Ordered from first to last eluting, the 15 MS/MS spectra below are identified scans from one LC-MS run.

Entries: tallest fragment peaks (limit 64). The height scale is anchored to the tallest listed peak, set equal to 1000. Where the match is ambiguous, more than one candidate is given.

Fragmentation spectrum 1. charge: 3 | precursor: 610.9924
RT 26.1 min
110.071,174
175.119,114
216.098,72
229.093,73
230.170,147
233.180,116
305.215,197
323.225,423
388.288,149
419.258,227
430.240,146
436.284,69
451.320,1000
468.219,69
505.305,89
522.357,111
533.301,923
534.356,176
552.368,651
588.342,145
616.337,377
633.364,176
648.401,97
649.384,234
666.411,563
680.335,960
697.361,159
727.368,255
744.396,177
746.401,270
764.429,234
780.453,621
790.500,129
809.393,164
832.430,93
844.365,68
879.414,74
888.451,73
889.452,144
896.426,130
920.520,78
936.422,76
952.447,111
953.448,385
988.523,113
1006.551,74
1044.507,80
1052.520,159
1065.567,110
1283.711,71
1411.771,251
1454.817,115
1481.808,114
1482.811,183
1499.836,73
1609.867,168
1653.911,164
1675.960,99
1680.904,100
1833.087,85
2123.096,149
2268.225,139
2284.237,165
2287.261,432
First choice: [+304.2071]-NNM[+15.9949]QSGVNNTK[+304.2071]
Probability correct: 0.99
Monoisotopic mass: 1829.9551 Da
Matched intensity: 49%
Protein: NADH dehydrogenase [ubiquinone] iron-sulfur protein 4, mitochondrial (Ndufs4, Q5XIF3)
Species: Rattus norvegicus
Peak assignments:
* 216.098 = QS internal
* 229.093 = NN internal
* 305.215 = intact tag
* 419.258 = b1
* 451.320 = y1
* 505.305 = a2
* 533.301 = b2
* 534.356 = y2-H2O
* 552.368 = y2
* 616.337 = b3-CH4SO
* 648.401 = y3-H2O
* 649.384 = y3-NH3
* 666.411 = y3
* 680.335 = b3
* 744.396 = b4-CH4SO
* 780.453 = y4
* 888.451 = b6-CH4SO
* 952.447 = b6
* 1006.551 = y7-NH3

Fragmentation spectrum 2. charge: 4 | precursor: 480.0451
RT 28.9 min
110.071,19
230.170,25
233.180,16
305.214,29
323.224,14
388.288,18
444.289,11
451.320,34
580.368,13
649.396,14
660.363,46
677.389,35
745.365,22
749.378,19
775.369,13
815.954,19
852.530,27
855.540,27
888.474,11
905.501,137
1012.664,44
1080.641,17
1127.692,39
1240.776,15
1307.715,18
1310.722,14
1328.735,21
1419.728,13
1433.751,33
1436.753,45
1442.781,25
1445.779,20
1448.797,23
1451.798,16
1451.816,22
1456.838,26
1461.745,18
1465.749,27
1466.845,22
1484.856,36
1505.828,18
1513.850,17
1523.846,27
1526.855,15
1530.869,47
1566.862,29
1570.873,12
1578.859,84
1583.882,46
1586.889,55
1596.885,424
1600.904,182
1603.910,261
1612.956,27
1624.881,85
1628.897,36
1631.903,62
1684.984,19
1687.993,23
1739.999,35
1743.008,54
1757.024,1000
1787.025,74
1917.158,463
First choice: [+304.2071]-RSEIDK[+304.2071]EK[+304.2071]
Probability correct: 0.90
Monoisotopic mass: 1916.1513 Da
Matched intensity: 22%
Peak assignments:
* 305.214 = intact tag
* 451.320 = y1
* 580.368 = y2
* 649.396 = a3
* 660.363 = b3-NH3
* 677.389 = b3
* 888.474 = b5-NH3
* 905.501 = b5
* 1012.664 = y3
* 1127.692 = y4
* 1240.776 = y5
* 1456.838 = y7
* 1466.845 = b7
* 1917.158 = precursor

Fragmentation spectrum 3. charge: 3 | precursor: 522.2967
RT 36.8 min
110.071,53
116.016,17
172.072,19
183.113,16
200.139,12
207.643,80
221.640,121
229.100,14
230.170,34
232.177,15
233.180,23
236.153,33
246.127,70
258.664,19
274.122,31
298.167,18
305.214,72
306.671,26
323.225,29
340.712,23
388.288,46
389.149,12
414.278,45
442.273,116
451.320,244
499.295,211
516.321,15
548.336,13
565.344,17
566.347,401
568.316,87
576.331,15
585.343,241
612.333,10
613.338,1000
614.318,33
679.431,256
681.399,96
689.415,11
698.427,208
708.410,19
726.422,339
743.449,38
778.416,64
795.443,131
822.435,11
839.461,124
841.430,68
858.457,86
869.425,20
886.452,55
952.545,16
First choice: [+304.2071]-HGNLC[+57.0215]LDK[+304.2071]
Probability correct: 0.99
Monoisotopic mass: 1563.8688 Da
Matched intensity: 80%
Protein: UDP-N-acetylglucosamine--peptide N-acetylglucosaminyltransferase 110 kDa subunit (Ogt, P56558)
Species: Rattus norvegicus
Peak assignments:
* 110.071 = imm. H
* 172.072 = GN internal
* 221.640 = b1 2+
* 246.127 = LC[+57.0215]-CO internal
* 274.122 = LC[+57.0215] internal
* 298.167 = b3-H2O 2+
* 305.214 = intact tag
* 389.149 = C[+57.0215]LD internal
* 414.278 = a1
* 442.273 = b1
* 451.320 = y1
* 499.295 = b2
* 548.336 = y2-H2O
* 566.347 = y2
* 585.343 = a3
* 613.338 = b3
* 679.431 = y3
* 698.427 = a4
* 708.410 = b4-H2O
* 726.422 = b4
* 822.435 = y4-NH3
* 839.461 = y4
* 858.457 = a5
* 869.425 = b5-NH3
* 886.452 = b5
* 952.545 = y5

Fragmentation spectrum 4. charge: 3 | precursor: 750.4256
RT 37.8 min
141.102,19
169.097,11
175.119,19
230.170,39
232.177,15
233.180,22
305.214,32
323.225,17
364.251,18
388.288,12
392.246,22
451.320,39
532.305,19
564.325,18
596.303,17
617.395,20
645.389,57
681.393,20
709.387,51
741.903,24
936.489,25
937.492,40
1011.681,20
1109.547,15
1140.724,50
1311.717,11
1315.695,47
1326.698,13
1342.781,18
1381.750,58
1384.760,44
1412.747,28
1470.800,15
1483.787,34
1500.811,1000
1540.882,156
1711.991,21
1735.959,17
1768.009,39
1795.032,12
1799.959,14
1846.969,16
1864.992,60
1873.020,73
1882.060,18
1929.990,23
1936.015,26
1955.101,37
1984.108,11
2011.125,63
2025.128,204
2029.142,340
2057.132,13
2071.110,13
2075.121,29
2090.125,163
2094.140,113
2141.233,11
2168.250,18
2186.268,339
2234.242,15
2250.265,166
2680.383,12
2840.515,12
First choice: [+304.2071]-SM[+15.9949]GLPTSDEQK[+304.2071]K[+304.2071]
Probability correct: 0.90
Monoisotopic mass: 2248.2555 Da
Matched intensity: 14%
Protein: Nuclear migration protein nudC (Nudc, Q63525)
Species: Rattus norvegicus
Peak assignments:
* 305.214 = intact tag
* 364.251 = a1
* 392.246 = b1
* 451.320 = y1
* 532.305 = b3-CH4SO
* 596.303 = b3
* 645.389 = b4-CH4SO
* 681.393 = a4
* 709.387 = b4
* 1011.681 = y3
* 1109.547 = b8
* 1140.724 = y4
* 1342.781 = y6
* 1540.882 = y8

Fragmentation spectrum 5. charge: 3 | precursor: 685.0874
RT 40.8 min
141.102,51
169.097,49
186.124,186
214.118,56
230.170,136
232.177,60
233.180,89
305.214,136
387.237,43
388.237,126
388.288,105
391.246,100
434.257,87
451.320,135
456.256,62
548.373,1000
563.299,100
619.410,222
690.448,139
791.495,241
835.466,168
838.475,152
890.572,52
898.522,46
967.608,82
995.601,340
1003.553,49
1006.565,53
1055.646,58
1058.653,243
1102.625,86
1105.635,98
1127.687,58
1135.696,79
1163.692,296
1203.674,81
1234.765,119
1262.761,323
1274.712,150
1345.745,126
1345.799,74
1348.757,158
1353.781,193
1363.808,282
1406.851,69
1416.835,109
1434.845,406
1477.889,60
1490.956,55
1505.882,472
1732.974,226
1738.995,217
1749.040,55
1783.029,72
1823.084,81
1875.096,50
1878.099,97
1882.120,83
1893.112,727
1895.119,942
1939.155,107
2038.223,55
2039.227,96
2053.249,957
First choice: [+304.2071]-EEK[+304.2071]PAVTAAPK[+304.2071]
Probability correct: 0.99
Monoisotopic mass: 2052.2401 Da
Matched intensity: 54%
Protein: Alpha-crystallin B chain (Cryab, P23928)
Species: Rattus norvegicus
Peak assignments:
* 141.102 = PA-CO internal
* 169.097 = PA internal
* 305.214 = intact tag
* 434.257 = b1
* 451.320 = y1
* 548.373 = y2
* 563.299 = b2
* 619.410 = y3
* 690.448 = y4
* 791.495 = y5
* 967.608 = a3
* 995.601 = b3
* 1058.653 = y8
* 1135.696 = a5
* 1163.692 = b5
* 1234.765 = a6
* 1262.761 = b6
* 1345.799 = b7-H2O
* 1363.808 = b7
* 1406.851 = a8
* 1416.835 = b8-H2O
* 1434.845 = b8
* 1477.889 = a9
* 1490.956 = y9
* 1505.882 = b9
* 2053.249 = precursor

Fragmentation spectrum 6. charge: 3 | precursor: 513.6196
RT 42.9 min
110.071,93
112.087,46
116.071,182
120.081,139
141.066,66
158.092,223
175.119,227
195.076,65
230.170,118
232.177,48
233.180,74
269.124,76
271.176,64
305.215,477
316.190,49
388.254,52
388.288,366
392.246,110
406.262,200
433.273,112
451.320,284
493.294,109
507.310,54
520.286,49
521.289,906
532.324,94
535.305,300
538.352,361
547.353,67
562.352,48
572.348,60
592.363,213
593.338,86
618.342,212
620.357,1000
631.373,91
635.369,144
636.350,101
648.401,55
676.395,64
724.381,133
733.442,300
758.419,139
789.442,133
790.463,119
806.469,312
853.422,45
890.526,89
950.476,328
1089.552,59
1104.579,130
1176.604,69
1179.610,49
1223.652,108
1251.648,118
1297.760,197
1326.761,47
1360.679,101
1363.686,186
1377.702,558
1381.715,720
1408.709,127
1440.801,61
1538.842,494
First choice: [+304.2071]-QRPEMGTFLR
Probability correct: 0.90
Monoisotopic mass: 1537.8360 Da
Matched intensity: 24%
Protein: Transmembrane protein 245 (Tmem245, D3ZXD8)
Species: Rattus norvegicus
Peak assignments:
* 112.087 = imm. R-NH3
* 120.081 = imm. F
* 158.092 = y1-NH3
* 175.119 = y1
* 271.176 = y2-NH3
* 305.215 = intact tag
* 433.273 = b1
* 572.348 = b2-NH3
* 593.338 = y5
* 724.381 = y6
* 853.422 = y7
* 950.476 = y8
* 1089.552 = y9-NH3
* 1104.579 = b7
* 1223.652 = a8
* 1251.648 = b8
* 1538.842 = precursor

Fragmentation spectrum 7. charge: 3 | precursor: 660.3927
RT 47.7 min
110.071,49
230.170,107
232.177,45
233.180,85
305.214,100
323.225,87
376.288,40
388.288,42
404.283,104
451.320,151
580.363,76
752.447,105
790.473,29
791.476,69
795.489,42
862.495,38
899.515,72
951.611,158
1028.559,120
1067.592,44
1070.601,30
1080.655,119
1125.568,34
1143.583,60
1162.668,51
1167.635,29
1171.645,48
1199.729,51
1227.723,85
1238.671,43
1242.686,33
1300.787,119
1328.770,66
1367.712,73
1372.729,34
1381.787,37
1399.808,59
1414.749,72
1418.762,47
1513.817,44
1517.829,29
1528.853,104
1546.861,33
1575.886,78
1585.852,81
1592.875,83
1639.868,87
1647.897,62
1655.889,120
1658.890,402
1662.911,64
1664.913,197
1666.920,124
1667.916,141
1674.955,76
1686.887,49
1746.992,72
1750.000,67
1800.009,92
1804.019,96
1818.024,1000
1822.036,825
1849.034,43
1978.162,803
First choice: [+304.2071]-VK[+304.2071]DEFTAEK[+304.2071]
Probability correct: 0.99
Monoisotopic mass: 1978.1557 Da
Matched intensity: 22%
Protein: Microtubule-associated protein 2 (Map2, P15146)
Species: Rattus norvegicus
Peak assignments:
* 305.214 = intact tag
* 376.288 = a1
* 404.283 = b1
* 451.320 = y1
* 580.363 = y2
* 752.447 = y4
* 899.515 = y5
* 951.611 = b3
* 1028.559 = y6
* 1080.655 = b4
* 1125.568 = y7-H2O
* 1143.583 = y7
* 1199.729 = a5
* 1227.723 = b5
* 1328.770 = b6
* 1381.787 = b7-H2O
* 1399.808 = b7
* 1528.853 = b8
* 1575.886 = y8

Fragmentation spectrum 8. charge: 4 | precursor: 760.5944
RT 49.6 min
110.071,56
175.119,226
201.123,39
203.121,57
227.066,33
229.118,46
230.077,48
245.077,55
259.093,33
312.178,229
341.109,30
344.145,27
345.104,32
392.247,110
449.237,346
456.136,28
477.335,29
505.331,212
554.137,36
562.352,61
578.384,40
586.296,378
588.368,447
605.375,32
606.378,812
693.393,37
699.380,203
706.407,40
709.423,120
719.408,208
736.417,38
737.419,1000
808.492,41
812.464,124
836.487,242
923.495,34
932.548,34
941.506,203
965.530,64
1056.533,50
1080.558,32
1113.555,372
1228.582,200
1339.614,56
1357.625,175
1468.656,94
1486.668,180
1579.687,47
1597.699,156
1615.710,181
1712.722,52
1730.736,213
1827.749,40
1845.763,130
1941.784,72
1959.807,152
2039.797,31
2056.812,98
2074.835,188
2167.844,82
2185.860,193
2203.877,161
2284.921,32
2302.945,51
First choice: [+304.2071]-SLTMVEDNDDEEEDGDELLHHHR
Probability correct: 0.99
Monoisotopic mass: 3038.3484 Da
Matched intensity: 94%
Peak assignments:
* 110.071 = imm. H
* 175.119 = y1
* 201.123 = VE-CO internal
* 227.066 = ED-H2O internal
* 229.118 = VE internal
* 230.077 = DN internal
* 245.077 = ED internal
* 259.093 = EE internal
* 312.178 = y2
* 344.145 = VED internal
* 345.104 = DND internal
* 392.247 = b1
* 449.237 = y3
* 477.335 = a2
* 505.331 = b2
* 578.384 = a3
* 586.296 = y4
* 588.368 = b3-H2O
* 606.378 = b3
* 699.380 = y5
* 709.423 = a4
* 719.408 = b4-H2O
* 737.419 = b4
* 808.492 = a5
* 812.464 = y6
* 836.487 = b5
* 923.495 = y7-H2O
* 941.506 = y7
* 965.530 = b6
* 1056.533 = y8
* 1080.558 = b7
* 1113.555 = y9
* 1228.582 = y10
* 1339.614 = y11-H2O
* 1357.625 = y11
* 1468.656 = y12-H2O
* 1486.668 = y12
* 1597.699 = y13-H2O
* 1615.710 = y13
* 1712.722 = y14-H2O
* 1730.736 = y14
* 1827.749 = y15-H2O
* 1845.763 = y15
* 1941.784 = y16-H2O
* 1959.807 = y16
* 2056.812 = y17-H2O
* 2074.835 = y17
* 2185.860 = y18-H2O
* 2203.877 = y18
* 2284.921 = y19-H2O
* 2302.945 = y19

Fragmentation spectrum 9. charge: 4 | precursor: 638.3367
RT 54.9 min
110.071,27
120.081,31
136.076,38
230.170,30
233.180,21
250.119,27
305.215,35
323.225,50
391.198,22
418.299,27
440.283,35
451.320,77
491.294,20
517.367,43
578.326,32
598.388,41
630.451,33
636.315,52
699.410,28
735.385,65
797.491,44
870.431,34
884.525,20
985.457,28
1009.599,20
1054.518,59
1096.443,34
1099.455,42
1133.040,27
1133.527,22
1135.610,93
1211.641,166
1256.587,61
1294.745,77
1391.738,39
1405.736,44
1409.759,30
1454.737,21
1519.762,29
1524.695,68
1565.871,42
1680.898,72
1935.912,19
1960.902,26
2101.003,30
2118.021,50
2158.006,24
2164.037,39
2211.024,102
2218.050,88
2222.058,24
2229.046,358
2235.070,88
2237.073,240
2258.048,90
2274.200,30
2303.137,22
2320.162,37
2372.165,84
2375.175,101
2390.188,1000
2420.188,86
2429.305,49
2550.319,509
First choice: [+304.2071]-WSYEDRDERPLSNFK[+304.2071]
Probability correct: 0.90
Monoisotopic mass: 2549.3160 Da
Matched intensity: 25%
Peak assignments:
* 120.081 = imm. F
* 136.076 = imm. Y
* 305.215 = intact tag
* 451.320 = y1
* 491.294 = b1
* 578.326 = b2
* 598.388 = y2
* 870.431 = b4
* 985.457 = b5
* 1009.599 = y6
* 1256.587 = b7
* 1294.745 = y8
* 1409.759 = y9
* 1524.695 = b9-NH3
* 1565.871 = y10
* 1680.898 = y11
* 1935.912 = b13-NH3
* 2550.319 = precursor

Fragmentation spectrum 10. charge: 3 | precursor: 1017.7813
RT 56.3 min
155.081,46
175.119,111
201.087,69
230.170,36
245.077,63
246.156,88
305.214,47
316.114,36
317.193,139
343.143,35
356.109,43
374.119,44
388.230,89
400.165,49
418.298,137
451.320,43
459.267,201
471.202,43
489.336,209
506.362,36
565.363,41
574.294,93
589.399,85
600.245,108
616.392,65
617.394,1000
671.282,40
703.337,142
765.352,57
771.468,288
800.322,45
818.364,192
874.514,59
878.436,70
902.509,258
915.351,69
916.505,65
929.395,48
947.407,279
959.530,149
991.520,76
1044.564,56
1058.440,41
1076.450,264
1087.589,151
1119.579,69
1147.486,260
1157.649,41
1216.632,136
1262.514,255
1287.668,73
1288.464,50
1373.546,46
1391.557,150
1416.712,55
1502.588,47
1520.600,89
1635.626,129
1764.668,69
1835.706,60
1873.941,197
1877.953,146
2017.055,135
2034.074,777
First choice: [+304.2071]-LAQPGMGGAEAEDEEDAEEDEDAAAAR
Probability correct: 0.99
Monoisotopic mass: 3050.3219 Da
Matched intensity: 73%
Protein: Dishevelled-binding antagonist of beta-catenin 3 (Dact3, M0R4J7)
Species: Rattus norvegicus
Peak assignments:
* 155.081 = PG internal
* 175.119 = y1
* 201.087 = AE internal
* 245.077 = ED internal
* 246.156 = y2
* 305.214 = intact tag
* 316.114 = AED internal
* 317.193 = y3
* 343.143 = PGMG internal
* 356.109 = EDE-H2O internal
* 374.119 = EDE internal
* 388.230 = y4
* 400.165 = PGMGG internal
* 418.298 = b1
* 459.267 = y5
* 471.202 = PGMGGA internal
* 489.336 = b2
* 574.294 = y6
* 589.399 = a3
* 617.394 = b3
* 703.337 = y7
* 771.468 = b5
* 818.364 = y8
* 874.514 = a6
* 902.509 = b6
* 929.395 = y9-H2O
* 947.407 = y9
* 959.530 = b7
* 1058.440 = y10-H2O
* 1076.450 = y10
* 1087.589 = b9
* 1147.486 = y11
* 1216.632 = b10
* 1262.514 = y12
* 1287.668 = b11
* 1373.546 = y13-H2O
* 1391.557 = y13
* 1416.712 = b12
* 1502.588 = y14-H2O
* 1520.600 = y14
* 1635.626 = y15
* 1764.668 = y16
* 1835.706 = y17

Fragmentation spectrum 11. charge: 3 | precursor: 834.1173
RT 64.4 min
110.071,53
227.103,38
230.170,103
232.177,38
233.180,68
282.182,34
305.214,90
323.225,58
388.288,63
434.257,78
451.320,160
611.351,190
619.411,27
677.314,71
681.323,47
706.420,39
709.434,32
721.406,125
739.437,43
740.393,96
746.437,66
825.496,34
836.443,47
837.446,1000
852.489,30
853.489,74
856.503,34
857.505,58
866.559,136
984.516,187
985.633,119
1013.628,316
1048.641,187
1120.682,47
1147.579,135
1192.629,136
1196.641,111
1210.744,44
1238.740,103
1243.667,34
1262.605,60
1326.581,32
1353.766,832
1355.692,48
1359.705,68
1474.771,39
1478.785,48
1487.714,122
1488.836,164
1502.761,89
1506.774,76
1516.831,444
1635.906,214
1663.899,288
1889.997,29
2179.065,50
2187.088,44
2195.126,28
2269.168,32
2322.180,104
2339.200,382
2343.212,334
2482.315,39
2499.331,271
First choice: [+304.2071]-EK[+304.2071]FPQDYFPEC[+57.0215]K[+304.2071]
Probability correct: 0.99
Monoisotopic mass: 2499.3290 Da
Matched intensity: 59%
Protein: Inositol polyphosphate-5-phosphatase A (Inpp5a, D3ZZX1)
Species: Rattus norvegicus
Peak assignments:
* 227.103 = PE internal
* 305.214 = intact tag
* 434.257 = b1
* 451.320 = y1
* 611.351 = y2
* 740.393 = y3
* 837.446 = y4
* 866.559 = b2
* 984.516 = y5
* 985.633 = a3
* 1013.628 = b3
* 1147.579 = y6
* 1210.744 = a5
* 1238.740 = b5
* 1262.605 = y7
* 1353.766 = b6
* 1487.714 = y9
* 1488.836 = a7
* 1516.831 = b7
* 1635.906 = a8
* 1663.899 = b8
* 1889.997 = b10

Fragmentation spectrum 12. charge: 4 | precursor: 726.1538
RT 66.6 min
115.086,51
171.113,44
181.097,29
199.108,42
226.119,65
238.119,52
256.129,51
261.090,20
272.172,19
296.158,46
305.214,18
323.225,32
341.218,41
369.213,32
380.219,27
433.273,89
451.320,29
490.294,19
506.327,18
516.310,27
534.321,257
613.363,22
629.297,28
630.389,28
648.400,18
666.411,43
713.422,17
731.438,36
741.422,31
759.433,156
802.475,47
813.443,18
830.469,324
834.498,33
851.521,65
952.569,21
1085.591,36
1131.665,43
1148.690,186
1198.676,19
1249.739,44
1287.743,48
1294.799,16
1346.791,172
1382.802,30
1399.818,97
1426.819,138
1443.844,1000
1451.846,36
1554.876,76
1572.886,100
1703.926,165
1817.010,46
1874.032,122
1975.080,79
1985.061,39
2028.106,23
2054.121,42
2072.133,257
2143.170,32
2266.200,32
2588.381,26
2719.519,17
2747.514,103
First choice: [+304.2071]-QTPQAPTGLMEPPTPVTPVVQRPR
Probability correct: 0.99
Monoisotopic mass: 2900.5867 Da
Matched intensity: 85%
Protein: Synapsin-3 (Syn3, O70441)
Species: Rattus norvegicus
Peak assignments:
* 171.113 = GL internal
* 181.097 = TP-H2O internal
* 199.108 = TP internal
* 226.119 = PQ internal
* 238.119 = PTG-H2O internal
* 256.129 = PTG internal
* 261.090 = ME internal
* 272.172 = y2
* 296.158 = PPT internal
* 305.214 = intact tag
* 369.213 = PTGL internal
* 433.273 = b1
* 506.327 = a2
* 516.310 = b2-H2O
* 534.321 = b2
* 613.363 = b3-H2O
* 629.297 = PTGLME internal
* 713.422 = y13-H2O 2+
* 731.438 = a4
* 741.422 = b4-H2O
* 759.433 = b4
* 802.475 = a5
* 813.443 = b5-NH3
* 830.469 = b5
* 834.498 = y7-NH3
* 851.521 = y7
* 952.569 = y8
* 1085.591 = b8
* 1131.665 = y10-NH3
* 1148.690 = y10
* 1198.676 = b9
* 1249.739 = y11
* 1346.791 = y12
* 1426.819 = y13-NH3
* 1443.844 = y13
* 1554.876 = y14-H2O
* 1572.886 = y14
* 1703.926 = y15
* 1817.010 = y16
* 1874.032 = y17
* 1975.080 = y18
* 2054.121 = y19-H2O
* 2072.133 = y19
* 2143.170 = y20

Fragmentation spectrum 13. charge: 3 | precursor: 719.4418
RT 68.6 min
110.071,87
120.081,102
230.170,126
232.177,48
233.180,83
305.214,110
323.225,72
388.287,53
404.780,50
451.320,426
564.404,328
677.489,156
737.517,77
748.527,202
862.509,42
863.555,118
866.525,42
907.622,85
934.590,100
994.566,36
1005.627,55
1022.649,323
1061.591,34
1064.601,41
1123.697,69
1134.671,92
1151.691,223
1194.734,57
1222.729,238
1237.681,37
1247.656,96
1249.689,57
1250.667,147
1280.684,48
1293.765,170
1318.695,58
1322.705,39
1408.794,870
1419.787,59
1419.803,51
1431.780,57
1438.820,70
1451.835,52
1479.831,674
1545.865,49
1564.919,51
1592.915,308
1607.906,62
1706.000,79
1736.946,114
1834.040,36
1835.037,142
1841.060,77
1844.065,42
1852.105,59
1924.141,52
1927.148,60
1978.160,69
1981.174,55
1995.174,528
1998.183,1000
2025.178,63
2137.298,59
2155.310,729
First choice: [+304.2071]-K[+304.2071]AVDEAADALLK[+304.2071]
Probability correct: 0.99
Monoisotopic mass: 2155.3034 Da
Matched intensity: 52%
Protein: MICOS complex subunit Mic60 (Immt, Q3KR86)
Species: Rattus norvegicus
Peak assignments:
* 305.214 = intact tag
* 404.780 = b2 2+
* 451.320 = y1
* 564.404 = y2
* 677.489 = y3
* 737.517 = b1
* 748.527 = y4
* 863.555 = y5
* 907.622 = b3
* 934.590 = y6
* 1005.627 = y7
* 1022.649 = b4
* 1123.697 = a5
* 1134.671 = y8
* 1151.691 = b5
* 1194.734 = a6
* 1222.729 = b6
* 1249.689 = y9
* 1293.765 = b7
* 1408.794 = b8
* 1419.803 = y11
* 1451.835 = a9
* 1479.831 = b9
* 1564.919 = a10
* 1592.915 = b10
* 1706.000 = b11

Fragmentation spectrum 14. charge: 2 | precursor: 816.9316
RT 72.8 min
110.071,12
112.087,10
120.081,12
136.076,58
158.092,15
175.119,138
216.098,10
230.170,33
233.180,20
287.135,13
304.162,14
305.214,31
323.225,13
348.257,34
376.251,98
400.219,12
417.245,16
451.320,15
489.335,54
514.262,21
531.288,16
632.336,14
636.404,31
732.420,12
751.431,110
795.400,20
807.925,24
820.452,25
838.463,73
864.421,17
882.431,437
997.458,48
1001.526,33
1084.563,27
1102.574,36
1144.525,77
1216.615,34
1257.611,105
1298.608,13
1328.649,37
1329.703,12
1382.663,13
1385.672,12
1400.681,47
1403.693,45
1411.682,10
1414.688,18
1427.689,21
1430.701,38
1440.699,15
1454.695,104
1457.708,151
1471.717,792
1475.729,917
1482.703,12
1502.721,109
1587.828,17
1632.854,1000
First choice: [+304.2071]-ALFDSYTNLER
Probability correct: 0.99
Monoisotopic mass: 1631.8480 Da
Matched intensity: 52%
Protein: Abl-interactor 2 (Abi2, A0ABK0L5F0)
Species: Rattus norvegicus
Peak assignments:
* 112.087 = imm. R-NH3
* 120.081 = imm. F
* 136.076 = imm. Y
* 158.092 = y1-NH3
* 175.119 = y1
* 287.135 = y2-NH3
* 304.162 = y2
* 305.214 = intact tag
* 348.257 = a1
* 376.251 = b1
* 400.219 = y3-NH3
* 417.245 = y3
* 489.335 = b2
* 514.262 = y4-NH3
* 531.288 = y4
* 632.336 = y5
* 636.404 = b3
* 751.431 = b4
* 795.400 = y6
* 807.925 = precursor-H2O 2+
* 820.452 = b5-H2O
* 838.463 = b5
* 864.421 = y7-H2O
* 882.431 = y7
* 997.458 = y8
* 1001.526 = b6
* 1084.563 = b7-H2O
* 1102.574 = b7
* 1144.525 = y9
* 1216.615 = b8
* 1257.611 = y10
* 1329.703 = b9
* 1632.854 = precursor

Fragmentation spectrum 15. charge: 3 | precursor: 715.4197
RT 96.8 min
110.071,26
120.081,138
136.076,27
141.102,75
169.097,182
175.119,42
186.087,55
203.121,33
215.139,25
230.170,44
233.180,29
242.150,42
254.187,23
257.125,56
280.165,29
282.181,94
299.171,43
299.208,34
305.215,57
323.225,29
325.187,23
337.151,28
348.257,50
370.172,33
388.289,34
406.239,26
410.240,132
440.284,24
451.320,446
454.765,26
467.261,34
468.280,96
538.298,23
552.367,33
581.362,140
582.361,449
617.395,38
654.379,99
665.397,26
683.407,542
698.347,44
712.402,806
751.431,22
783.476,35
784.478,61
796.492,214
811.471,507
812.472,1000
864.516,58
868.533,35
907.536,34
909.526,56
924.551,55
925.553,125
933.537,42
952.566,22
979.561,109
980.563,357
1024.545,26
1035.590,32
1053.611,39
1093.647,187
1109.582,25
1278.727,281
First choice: [+304.2071]-YLMVPALQGALTMK[+304.2071]
Probability correct: 0.99
Monoisotopic mass: 2143.2394 Da
Matched intensity: 57%
Protein: Immunoglobulin-binding protein 1 (Igbp1, O08836)
Species: Rattus norvegicus
Peak assignments:
* 136.076 = imm. Y
* 141.102 = PA-CO internal
* 169.097 = PA internal
* 186.087 = QG internal
* 215.139 = LT internal
* 242.150 = LQ internal
* 257.125 = QGA internal
* 282.181 = PAL internal
* 299.171 = LQG internal
* 305.215 = intact tag
* 410.240 = PALQ internal
* 440.284 = a1
* 451.320 = y1
* 467.261 = PALQG internal
* 468.280 = b1
* 538.298 = PALQGA internal
* 581.362 = b2
* 582.361 = y2
* 665.397 = y3-H2O
* 683.407 = y3
* 712.402 = b3
* 783.476 = a4
* 796.492 = y4
* 811.471 = b4
* 924.551 = y6
* 979.561 = b6
* 1035.590 = y7-NH3

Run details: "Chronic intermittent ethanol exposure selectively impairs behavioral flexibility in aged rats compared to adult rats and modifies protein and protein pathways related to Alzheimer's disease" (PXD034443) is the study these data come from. Organism(s): Rattus norvegicus. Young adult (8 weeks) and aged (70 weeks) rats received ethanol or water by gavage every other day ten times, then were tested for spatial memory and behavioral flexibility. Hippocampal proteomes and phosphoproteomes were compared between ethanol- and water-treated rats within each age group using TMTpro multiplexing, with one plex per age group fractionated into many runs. Sample conditions: material: hippocampus; time: aged (70 weeks old at start); tmt mix: ethanol gavage and water gavage rats; fraction: 4. The protease used was trypsin. Acquisition instrument: Q Exactive HF.